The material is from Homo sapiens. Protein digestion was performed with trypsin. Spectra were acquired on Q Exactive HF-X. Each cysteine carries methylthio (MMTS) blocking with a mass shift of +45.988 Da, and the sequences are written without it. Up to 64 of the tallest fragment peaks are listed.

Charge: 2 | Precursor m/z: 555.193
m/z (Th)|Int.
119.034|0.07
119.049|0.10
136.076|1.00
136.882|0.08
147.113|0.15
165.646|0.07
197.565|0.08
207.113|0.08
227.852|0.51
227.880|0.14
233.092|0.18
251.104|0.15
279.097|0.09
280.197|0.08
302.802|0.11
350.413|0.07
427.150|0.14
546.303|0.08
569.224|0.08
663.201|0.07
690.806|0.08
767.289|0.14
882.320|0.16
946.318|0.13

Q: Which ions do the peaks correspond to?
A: 147.113 is y1 +K, 427.150 is y3 +CM, 569.224 is y5 +AA, 946.318 is y8 +DDM[Oxidation], 279.097 is b2 +YD, 767.289 is y7-CH4SO, 882.320 is y8-CH4SO, 251.104 is a2, 136.076 is immonium Y

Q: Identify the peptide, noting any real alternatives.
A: YDDM[Oxidation]AACMK (99%)